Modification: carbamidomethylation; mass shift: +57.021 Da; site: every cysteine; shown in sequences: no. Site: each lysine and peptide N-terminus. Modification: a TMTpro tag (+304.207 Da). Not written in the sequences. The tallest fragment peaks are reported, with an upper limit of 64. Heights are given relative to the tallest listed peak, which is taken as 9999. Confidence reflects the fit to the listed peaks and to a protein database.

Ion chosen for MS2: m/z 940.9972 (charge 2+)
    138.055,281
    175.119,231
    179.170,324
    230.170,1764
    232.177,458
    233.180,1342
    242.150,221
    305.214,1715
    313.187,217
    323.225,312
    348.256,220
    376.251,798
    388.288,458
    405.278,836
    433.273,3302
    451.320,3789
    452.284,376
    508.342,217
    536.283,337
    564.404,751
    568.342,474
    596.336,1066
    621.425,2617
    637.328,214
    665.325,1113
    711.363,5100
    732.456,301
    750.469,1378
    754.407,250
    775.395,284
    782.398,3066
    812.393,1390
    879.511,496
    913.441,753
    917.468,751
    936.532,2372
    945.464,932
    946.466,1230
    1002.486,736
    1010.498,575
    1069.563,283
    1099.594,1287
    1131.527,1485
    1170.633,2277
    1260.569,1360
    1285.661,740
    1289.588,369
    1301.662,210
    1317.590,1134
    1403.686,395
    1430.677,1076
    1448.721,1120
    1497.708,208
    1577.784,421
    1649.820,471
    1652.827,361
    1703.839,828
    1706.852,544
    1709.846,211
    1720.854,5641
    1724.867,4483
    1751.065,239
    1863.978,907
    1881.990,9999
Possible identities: {"QYDAYGEEGLK": 0.99}
PTMs: only the fixed ones
Elemental formula: C72[13C]14H131N15[15N]4O27
Theoretical neutral mass: 1879.9813 Da
Bonds covered: 10 of 10
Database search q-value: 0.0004
Taxon: Python bivittatus
Observed mass: 1879.980 Da
Explained peaks:
* 451.320 = y1
* 564.404 = y2
* 621.425 = y3
* 750.469 = y4
* 879.511 = y5
* 936.532 = y6
* 1099.594 = y7
* 1170.633 = y8
* 1285.661 = y9
* 1448.721 = y10
* 433.273 = b1
* 596.336 = b2
* 711.363 = b3
* 782.398 = b4
* 945.464 = b5
* 1002.486 = b6
* 1131.527 = b7
* 1260.569 = b8
* 1317.590 = b9
* 1430.677 = b10
* 732.456 = y4-H2O
* 405.278 = a1
* 568.342 = a2
* 754.407 = a4
* 917.468 = a5
* 305.214 = tag ion

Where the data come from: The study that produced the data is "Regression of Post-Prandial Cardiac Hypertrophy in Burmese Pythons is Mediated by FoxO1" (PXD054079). The sample was obtained from Python bivittatus. Sample details: material: heart ventricle tissue; mixed: pooled feeding timepoints (TMT multiplex). Protease used: trypsin. Instrument | Q Exactive HF-X. Fragment peaks have been charge-reduced to 1+ wherever their charge could be determined.